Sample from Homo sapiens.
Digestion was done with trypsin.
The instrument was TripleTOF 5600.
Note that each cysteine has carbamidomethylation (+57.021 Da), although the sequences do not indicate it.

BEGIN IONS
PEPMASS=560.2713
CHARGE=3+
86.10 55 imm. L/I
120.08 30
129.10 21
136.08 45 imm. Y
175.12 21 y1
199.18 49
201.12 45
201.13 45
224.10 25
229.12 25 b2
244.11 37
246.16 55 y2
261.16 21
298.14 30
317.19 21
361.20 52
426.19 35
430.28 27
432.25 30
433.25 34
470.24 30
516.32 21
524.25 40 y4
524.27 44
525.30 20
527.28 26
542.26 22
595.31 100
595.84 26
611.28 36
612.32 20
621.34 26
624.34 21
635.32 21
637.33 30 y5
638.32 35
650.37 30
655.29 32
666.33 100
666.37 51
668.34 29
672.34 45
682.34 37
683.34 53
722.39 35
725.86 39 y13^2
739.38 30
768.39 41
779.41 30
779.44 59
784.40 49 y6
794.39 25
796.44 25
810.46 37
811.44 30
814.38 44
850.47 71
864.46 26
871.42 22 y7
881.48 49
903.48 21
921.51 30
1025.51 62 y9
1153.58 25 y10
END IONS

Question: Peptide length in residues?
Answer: 15 amino acid residues.

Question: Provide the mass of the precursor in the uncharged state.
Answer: The value is 1677.792 Da, the product of (m/z − 1.00728) and 3.

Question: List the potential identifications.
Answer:
1. DLPAEQPGSFLYDAR	0.99